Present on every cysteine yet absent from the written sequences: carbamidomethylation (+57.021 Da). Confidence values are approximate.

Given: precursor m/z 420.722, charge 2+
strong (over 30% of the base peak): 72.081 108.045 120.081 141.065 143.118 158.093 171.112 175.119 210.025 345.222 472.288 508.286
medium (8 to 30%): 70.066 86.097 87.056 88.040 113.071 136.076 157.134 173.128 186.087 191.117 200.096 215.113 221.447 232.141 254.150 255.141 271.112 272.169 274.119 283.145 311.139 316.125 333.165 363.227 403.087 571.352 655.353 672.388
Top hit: NAFYIGR (99%)
Mods: none
Calculated monoisotopic mass: 839.4290 Da
Share of listed intensity explained: 39%
Bonds covered: 5 of 6
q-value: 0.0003
Stretches of unproven order: N1-A2
Ion assignments: {"a2+": 158.09, "imm. F": 120.08, "y4+": 508.29, "y3+": 345.22, "y1+": 175.12, "imm. L/I": 86.10, "imm. Y": 136.08, "y2+": 232.14, "b2+": 186.09, "y5+": 655.35, "a1+": 87.06, "y2-NH3+": 215.11, "b3-NH3+": 316.13}

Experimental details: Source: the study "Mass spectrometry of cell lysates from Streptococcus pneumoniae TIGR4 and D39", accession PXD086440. The study covers Streptococcus pneumoniae TIGR4 and Streptococcus pneumoniae D39. The proteins had been digested by trypsin. Note that the instrument was Q Exactive HF.